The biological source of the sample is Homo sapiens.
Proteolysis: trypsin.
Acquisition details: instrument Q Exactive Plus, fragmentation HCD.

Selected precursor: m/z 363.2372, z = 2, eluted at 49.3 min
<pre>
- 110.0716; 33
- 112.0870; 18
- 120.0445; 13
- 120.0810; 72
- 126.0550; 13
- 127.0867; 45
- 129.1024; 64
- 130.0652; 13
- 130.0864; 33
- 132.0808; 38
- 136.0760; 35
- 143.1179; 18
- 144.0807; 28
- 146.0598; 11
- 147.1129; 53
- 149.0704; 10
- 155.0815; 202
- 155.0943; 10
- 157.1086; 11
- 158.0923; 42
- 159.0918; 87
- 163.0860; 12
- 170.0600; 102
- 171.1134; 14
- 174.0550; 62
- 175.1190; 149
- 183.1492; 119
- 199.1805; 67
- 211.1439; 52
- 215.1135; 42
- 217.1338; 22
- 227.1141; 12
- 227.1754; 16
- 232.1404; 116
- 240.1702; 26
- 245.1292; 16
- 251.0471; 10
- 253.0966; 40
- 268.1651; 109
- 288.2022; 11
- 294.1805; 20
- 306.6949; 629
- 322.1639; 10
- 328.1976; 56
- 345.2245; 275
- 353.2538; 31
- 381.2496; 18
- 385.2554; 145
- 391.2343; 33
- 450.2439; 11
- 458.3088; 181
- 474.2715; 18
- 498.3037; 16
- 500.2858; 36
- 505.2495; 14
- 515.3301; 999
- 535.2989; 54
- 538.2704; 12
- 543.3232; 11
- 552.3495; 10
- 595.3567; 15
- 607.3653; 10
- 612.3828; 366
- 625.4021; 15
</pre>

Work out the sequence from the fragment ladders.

Precursor: m/z 363.2372; charge: 2+; neutral mass: 724.460 Da.

y ladder, read from the C-terminal end, beginning with water plus a proton (19.018):
y1 175.1190: +156.1012 = R
y2 232.1404: +57.0214 = G
y3 345.2245: +113.0841 = L/I
y4 458.3088: +113.0843 = L/I
y5 515.3301: +57.0213 = G
y6 612.3828: +97.0527 = P
MH+ - last y ion: 113.08 = L/I

With a proton (1.007) as the starting point, the b ladder from the N-terminus reads:
b2 211.1439: +210.1366 = a gap consistent with L/I + P
b3 268.1651: +57.0212 = G
b4 381.2496: +113.0845 = L/I
(MH+ - H2O) less the final b ion: 326.21 = unidentified residues

matched_peptide = LPGIIGR; calculated_mass = 724.460 Da. The mass differences alone cannot distinguish L from I.

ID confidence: probable
Could also be: LPGLLGR (unlikely)
Matched peaks under the best match:
m/z 112.0870: immonium R-NH3
m/z 127.0867: internal PG-CO
m/z 143.1179: internal GI-CO
m/z 155.0815: internal PG
m/z 157.1086: y1-H2O
m/z 158.0923: y1-NH3
m/z 171.1134: internal GI
m/z 175.1190: y1
m/z 183.1492: a2
m/z 199.1805: internal II-CO
m/z 211.1439: b2
m/z 215.1135: y2-NH3
m/z 227.1754: internal II
m/z 232.1404: y2
m/z 240.1702: a3
m/z 268.1651: b3
m/z 306.6949: y6²⁺
m/z 328.1976: y3-NH3
m/z 345.2245: y3
m/z 353.2538: a4
m/z 381.2496: b4
m/z 458.3088: y4
m/z 498.3037: y5-NH3
m/z 515.3301: y5
m/z 595.3567: y6-NH3
m/z 612.3828: y6